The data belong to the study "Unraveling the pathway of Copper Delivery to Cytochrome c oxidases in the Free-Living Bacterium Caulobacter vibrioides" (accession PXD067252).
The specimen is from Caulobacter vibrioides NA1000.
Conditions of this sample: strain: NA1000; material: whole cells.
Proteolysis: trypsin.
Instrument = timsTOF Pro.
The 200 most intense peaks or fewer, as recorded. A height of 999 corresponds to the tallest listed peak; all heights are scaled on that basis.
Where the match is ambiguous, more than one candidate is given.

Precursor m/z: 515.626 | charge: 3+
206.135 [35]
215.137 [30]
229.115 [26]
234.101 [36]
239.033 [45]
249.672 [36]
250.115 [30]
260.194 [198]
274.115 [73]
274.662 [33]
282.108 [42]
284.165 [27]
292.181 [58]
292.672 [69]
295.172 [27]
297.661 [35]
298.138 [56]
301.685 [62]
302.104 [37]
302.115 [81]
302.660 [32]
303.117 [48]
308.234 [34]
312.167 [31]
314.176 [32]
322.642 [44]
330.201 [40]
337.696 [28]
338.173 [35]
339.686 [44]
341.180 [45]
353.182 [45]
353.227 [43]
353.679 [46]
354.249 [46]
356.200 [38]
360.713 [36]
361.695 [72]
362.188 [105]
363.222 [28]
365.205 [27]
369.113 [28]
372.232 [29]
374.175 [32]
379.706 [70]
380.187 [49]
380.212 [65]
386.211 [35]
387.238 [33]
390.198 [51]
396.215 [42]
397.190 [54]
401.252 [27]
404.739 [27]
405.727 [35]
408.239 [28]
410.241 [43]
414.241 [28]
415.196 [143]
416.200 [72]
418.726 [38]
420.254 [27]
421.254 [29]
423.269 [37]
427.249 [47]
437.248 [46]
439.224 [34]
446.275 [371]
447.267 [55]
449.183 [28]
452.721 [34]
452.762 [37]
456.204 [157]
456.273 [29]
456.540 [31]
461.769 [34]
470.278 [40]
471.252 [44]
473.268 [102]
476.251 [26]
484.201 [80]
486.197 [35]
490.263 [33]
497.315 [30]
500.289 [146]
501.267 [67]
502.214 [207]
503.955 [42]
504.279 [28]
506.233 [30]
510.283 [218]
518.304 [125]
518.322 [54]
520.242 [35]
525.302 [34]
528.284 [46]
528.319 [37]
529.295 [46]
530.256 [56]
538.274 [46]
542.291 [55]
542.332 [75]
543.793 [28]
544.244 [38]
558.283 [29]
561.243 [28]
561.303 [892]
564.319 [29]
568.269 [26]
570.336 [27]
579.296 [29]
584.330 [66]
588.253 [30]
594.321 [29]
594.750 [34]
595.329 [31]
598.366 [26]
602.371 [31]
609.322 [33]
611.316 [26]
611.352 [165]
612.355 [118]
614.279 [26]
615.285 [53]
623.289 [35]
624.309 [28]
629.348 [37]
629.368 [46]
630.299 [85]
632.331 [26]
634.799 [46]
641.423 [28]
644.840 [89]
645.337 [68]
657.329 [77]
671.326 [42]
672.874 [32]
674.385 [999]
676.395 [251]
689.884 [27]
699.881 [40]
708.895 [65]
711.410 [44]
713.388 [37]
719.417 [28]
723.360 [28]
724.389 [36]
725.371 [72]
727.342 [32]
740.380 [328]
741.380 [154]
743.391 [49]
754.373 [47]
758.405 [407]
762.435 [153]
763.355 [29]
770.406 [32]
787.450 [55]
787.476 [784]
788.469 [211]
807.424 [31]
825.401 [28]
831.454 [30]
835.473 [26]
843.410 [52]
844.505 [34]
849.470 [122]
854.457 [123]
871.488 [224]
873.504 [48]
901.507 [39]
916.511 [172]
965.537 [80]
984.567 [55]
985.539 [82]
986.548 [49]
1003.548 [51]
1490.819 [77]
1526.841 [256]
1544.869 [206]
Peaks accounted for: 260.194 y2; 446.275 y3; 561.303 y4; 674.385 y5; 337.696 y5^2; 787.476 y6; 916.511 y7; 1003.548 y8; 644.840 y11^2; 708.895 y12^2; 354.249 b3; 542.332 b5; 629.368 b6; 758.405 b7; 379.706 b7^2; 871.488 b8; 984.567 b9; 699.881 b12^2; 985.539 y8-H2O; 543.793 y9-H2O^2; 423.269 b4-H2O; 525.302 b5-NH3; 611.352 b6-H2O; 740.380 b7-H2O; 854.457 b8-NH3; 427.249 b8-H2O^2; 1544.869 prec; 302.115 internal-DW; 415.196 internal-LDW; 502.214 internal-PSTSE; 528.284 internal-LLDW; 416.200 internal-LDW M+1; 612.355 b6-H2O M+1; 645.337 y11^2 M+1; 741.380 b7-H2O M+1; 986.548 y8-H2O M+1
Match: KKPSTSELLDWLK
Confidence: 0.99
Modifications: none | Formula: C71H117N17O21 | Calculated mass: 1543.8610 Da | Explained intensity: 48% | Bond coverage: 11 of 12 | Stretches of unproven order: S4-T5